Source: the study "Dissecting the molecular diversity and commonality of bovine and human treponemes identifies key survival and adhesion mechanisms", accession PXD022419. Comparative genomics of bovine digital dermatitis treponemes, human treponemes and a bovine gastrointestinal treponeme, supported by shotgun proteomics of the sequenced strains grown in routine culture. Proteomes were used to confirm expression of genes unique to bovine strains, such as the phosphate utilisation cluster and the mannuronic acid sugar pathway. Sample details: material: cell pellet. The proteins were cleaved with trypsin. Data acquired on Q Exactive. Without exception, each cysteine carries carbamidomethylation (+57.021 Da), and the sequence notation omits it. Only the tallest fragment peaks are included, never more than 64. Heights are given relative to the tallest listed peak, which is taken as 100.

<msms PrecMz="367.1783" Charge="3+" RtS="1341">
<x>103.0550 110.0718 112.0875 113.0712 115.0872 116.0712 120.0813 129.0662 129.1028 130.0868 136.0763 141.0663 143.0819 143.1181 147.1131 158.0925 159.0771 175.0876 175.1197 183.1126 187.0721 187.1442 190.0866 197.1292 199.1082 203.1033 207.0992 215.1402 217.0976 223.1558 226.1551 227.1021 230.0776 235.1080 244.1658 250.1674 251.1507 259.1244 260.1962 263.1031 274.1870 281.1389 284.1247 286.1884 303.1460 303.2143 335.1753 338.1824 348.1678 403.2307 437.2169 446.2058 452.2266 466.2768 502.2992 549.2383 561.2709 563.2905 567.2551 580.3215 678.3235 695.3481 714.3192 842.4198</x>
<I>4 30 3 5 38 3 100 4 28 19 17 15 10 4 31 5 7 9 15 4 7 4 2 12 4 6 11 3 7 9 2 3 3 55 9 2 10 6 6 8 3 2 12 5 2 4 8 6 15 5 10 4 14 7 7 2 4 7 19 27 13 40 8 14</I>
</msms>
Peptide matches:
1) AADFDNYRK, secure
Modified residues: none
Formula: C48H70N14O16
Mass error: +3.3 ppm
Order not shown by the fragments: none
Fragment matches:
imm(R-NH3): 112.09
a2: 115.09
imm(F): 120.08
y1-H2O: 129.10
y1-NH3: 130.09
imm(Y): 136.08
b2: 143.08
y1: 147.11
int. AD-CO: 159.08
int. AD: 187.07
int. DN: 230.08
int. DF-CO: 235.11
int. DF: 263.10
y2-NH3: 286.19
y2: 303.21
y3: 466.28
y4-NH3: 563.29
y4: 580.32
y5-NH3: 678.32
y5: 695.35
y6: 842.42